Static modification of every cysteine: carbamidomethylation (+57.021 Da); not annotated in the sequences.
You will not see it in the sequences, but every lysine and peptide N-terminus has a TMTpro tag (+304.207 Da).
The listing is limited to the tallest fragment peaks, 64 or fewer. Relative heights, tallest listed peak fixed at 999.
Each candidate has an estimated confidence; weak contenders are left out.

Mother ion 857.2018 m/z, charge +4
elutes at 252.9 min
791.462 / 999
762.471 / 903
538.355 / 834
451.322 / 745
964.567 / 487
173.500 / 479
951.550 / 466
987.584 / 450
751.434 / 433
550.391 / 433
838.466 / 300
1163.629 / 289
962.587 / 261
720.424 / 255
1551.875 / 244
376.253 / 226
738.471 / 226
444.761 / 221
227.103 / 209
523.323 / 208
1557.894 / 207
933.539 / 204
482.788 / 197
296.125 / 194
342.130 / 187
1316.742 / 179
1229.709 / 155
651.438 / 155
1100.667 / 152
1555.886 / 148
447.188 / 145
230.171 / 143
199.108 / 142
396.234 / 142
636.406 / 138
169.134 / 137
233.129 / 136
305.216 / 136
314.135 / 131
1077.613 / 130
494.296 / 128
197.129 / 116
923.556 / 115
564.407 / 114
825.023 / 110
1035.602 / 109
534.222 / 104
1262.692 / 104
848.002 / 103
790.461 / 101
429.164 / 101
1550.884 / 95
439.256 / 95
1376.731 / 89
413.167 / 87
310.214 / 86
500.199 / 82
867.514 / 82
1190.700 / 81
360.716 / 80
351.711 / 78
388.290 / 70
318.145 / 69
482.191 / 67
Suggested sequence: SLGTGAPVIESPYGESISPEDAPESISK (99%)
Chemical formula: C138[13C]14H243N31[15N]4O53 | Monoisotopic mass: 3424.7747 Da | Precursor error: +1.0 ppm | Matched intensity: 46% | Bond coverage: 14 of 27 | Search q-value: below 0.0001 | Protein match: Cleavage stimulation factor subunit 2 (Cstf2, Q8BIQ5) | Protein positions: 103-130
Interpreted peaks: 296.125 -> int ESP-H2O, 305.216 -> whole tag, 310.214 -> int PVI, 314.135 -> int ESP, 318.145 -> int PYG, 342.130 -> int PED, 413.167 -> int PEDA, 429.164 -> int SPED, 439.256 -> int PVIE, 447.188 -> int PYGE, 451.322 -> y1, 482.788 -> y6(2+), 534.222 -> int PYGES, 538.355 -> y2, 651.438 -> y3, 720.424 -> b5, 738.471 -> y4, 791.462 -> b6, 867.514 -> y5, 964.567 -> y6, 987.584 -> b8, 1035.602 -> y7, 1100.667 -> b9, 1229.709 -> b10, 1316.742 -> b11, 1376.731 -> y10

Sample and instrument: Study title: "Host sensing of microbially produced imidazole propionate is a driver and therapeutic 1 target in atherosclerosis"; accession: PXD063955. Species: Mus musculus. Enzymatic digestion was performed using trypsin. The spectra come from Orbitrap Fusion, and fragmentation was by HCD.